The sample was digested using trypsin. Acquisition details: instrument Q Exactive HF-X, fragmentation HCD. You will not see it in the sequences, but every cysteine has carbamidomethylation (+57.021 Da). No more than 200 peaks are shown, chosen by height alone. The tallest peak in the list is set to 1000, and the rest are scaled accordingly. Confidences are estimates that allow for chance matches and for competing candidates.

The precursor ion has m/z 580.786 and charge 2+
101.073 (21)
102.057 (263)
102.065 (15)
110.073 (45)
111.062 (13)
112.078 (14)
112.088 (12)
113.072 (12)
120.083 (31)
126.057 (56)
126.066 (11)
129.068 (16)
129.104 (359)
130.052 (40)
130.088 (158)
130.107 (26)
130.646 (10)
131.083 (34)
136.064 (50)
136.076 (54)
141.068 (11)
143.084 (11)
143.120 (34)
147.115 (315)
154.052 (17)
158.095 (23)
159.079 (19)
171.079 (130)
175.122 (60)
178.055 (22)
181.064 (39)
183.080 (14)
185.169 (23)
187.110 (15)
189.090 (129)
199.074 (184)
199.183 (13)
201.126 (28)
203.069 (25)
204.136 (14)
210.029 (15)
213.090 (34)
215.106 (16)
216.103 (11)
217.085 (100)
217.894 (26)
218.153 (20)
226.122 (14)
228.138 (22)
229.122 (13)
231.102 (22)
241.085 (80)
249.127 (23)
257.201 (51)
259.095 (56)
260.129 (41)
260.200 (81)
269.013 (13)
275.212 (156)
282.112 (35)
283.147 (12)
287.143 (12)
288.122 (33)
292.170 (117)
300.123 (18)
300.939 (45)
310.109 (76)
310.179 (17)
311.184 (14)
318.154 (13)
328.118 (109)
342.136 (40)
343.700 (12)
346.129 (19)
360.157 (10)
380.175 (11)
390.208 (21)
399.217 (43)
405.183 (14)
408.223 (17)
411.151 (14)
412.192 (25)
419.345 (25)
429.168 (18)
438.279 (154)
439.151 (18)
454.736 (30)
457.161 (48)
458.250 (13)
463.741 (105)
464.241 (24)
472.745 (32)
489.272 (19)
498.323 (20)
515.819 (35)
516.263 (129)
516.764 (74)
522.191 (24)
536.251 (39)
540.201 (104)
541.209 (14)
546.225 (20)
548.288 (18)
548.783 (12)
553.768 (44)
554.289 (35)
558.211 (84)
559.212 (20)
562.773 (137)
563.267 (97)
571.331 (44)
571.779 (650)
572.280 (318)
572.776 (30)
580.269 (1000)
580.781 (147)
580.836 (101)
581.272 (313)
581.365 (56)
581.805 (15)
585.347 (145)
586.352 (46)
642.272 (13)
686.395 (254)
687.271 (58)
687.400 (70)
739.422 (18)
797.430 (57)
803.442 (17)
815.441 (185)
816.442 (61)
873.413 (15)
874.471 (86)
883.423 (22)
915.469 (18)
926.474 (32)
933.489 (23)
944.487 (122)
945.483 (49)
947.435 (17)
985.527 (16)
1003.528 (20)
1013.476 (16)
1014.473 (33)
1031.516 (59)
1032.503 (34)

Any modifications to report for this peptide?
Negative.

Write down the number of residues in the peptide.
Peptide length = 9 residues.

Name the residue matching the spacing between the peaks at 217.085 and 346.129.
The peaks are 129.044 apart, matching glutamate (E) with residue mass 129.043.

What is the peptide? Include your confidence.
ESEETFYKK, near certain

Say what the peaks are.
mz,ion
102.057,a1
120.083,immonium F
129.104,y1-H2O
130.088,y1-NH3
130.107,y1-H2O isotope
136.076,immonium Y
147.115,y1
189.090,a2
199.074,b2-H2O
213.090,internal-ET-H2O
217.085,b2
231.102,internal-ET
241.085,internal-EE-H2O
249.127,internal-TF
257.201,y2-H2O
259.095,internal-EE
275.212,y2
292.170,internal-YK
328.118,b3-H2O
343.700,y5++
346.129,b3
399.217,y6-H2O++
408.223,y6++
412.192,internal-TFY
438.279,y3
457.161,b4-H2O
463.741,y7-H2O++
464.241,y7-H2O++ isotope
472.745,y7++
516.263,y8++
516.764,y8++ isotope
558.211,b5-H2O
559.212,b5-H2O isotope
571.779,precursor-H2O++
572.280,precursor-H2O++ isotope
580.781,precursor++
585.347,y4
586.352,y4 isotope
686.395,y5
687.400,y5 isotope
797.430,y6-H2O
815.441,y6
816.442,y6 isotope
926.474,y7-H2O
944.487,y7
945.483,y7 isotope
1031.516,y8

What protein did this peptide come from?
Uncharacterized protein (CKN69_01465, A0A2R7ZYL4, Carnobacterium divergens), residues 152 to 160.